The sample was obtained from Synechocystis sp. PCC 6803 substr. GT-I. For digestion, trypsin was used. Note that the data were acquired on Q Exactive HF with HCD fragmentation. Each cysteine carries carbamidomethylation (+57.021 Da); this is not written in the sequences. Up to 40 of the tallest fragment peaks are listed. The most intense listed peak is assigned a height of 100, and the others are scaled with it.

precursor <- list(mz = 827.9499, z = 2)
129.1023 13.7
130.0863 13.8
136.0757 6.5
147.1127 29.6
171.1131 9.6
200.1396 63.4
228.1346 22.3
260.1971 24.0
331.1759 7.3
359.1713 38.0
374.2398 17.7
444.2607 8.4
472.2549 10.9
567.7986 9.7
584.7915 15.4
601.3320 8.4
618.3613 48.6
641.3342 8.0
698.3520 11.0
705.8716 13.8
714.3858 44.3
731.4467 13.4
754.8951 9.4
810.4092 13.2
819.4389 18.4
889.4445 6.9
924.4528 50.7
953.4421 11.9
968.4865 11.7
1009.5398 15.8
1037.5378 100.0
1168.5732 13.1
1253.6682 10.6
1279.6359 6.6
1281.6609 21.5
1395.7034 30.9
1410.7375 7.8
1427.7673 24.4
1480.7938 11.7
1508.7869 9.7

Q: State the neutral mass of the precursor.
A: 1653.885 Da, i.e. (m/z − 1.00728) × 2.

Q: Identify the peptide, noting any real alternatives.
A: NLPGREAGELPFNIK (prob. 0.99)

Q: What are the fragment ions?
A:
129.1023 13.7 [y1-H2O]
130.0863 13.8 [y1-NH3]
136.0757 6.5 [unassigned]
147.1127 29.6 [y1]
171.1131 9.6 [unassigned]
200.1396 63.4 [a2]
228.1346 22.3 [b2]
260.1971 24.0 [y2]
331.1759 7.3 [unassigned]
359.1713 38.0 [int. PFN]
374.2398 17.7 [y3]
444.2607 8.4 [unassigned]
472.2549 10.9 [int. LPFN]
567.7986 9.7 [b11 2+]
584.7915 15.4 [unassigned]
601.3320 8.4 [y5-NH3]
618.3613 48.6 [y5]
641.3342 8.0 [b12 2+]
698.3520 11.0 [b13 2+]
705.8716 13.8 [y13-NH3 2+]
714.3858 44.3 [y13 2+]
731.4467 13.4 [y6]
754.8951 9.4 [b14 2+]
810.4092 13.2 [unassigned]
819.4389 18.4 [precursor-NH3 2+]
889.4445 6.9 [unassigned]
924.4528 50.7 [b9]
953.4421 11.9 [unassigned]
968.4865 11.7 [unassigned]
1009.5398 15.8 [a10]
1037.5378 100.0 [b10]
1168.5732 13.1 [unassigned]
1253.6682 10.6 [a12]
1279.6359 6.6 [unassigned]
1281.6609 21.5 [b12]
1395.7034 30.9 [b13]
1410.7375 7.8 [y13-NH3]
1427.7673 24.4 [y13]
1480.7938 11.7 [a14]
1508.7869 9.7 [b14]